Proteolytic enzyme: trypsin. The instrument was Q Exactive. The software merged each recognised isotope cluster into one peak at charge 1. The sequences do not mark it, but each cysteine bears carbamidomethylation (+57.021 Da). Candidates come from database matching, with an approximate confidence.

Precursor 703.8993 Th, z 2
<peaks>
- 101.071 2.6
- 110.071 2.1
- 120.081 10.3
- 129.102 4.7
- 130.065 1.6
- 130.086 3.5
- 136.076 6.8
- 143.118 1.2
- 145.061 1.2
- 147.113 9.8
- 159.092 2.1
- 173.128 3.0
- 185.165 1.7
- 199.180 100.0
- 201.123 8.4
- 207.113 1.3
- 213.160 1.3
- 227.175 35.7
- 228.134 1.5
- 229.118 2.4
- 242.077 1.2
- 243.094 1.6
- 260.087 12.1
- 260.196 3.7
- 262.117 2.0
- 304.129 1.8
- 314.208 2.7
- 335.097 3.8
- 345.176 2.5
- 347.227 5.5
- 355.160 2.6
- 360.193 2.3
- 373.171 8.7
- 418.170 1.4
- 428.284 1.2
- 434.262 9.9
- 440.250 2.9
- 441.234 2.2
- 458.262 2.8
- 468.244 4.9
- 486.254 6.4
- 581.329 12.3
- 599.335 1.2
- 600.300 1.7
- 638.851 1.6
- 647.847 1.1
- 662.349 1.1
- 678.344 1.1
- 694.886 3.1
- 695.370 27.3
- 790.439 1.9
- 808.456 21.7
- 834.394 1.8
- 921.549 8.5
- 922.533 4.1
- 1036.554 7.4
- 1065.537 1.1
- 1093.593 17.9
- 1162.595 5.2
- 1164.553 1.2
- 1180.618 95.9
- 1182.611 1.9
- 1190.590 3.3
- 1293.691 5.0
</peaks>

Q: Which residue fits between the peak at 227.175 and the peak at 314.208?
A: The interval measures 87.033 and matches serine (S), residue mass 87.032.

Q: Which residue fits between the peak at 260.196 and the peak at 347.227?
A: Here the gap is 87.031, a match for serine (S) with its residue mass of 87.032.

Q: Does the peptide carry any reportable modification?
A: No, there is none to report.

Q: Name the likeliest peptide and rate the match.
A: LLSGDLLNFSSLK 99%

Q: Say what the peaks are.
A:
- 199.180: a_2
- 1180.618: y_11
- 227.175: b_2
- 695.370: y_6
- 808.456: y_7
- 1093.593: y_10
- 581.329: y_5
- 260.087: SGD internal
- 120.081: immonium F
- 434.262: y_4
- 147.113: y_1
- 373.171: LSGD internal
- 921.549: y_8
- 201.123: LS internal
- 1036.554: y_9
- 486.254: b_5
- 347.227: y_3
- 1162.595: y_11-H2O
- 1293.691: y_12
- 468.244: b_5-H2O
- 129.102: y_1-H2O
- 260.196: y_2
- 130.086: y_1-NH3
- 694.886: p-H2O++
- 173.128: LS-CO internal
- 458.262: a_5
- 314.208: b_3
- 229.118: DL internal
- 262.117: NF internal
- 790.439: y_7-H2O
- 638.851: y_12-NH3++
- 228.134: LN internal
- 599.335: b_6
- 242.077: SGD-H2O internal
- 145.061: SG internal
- 678.344: y_6-NH3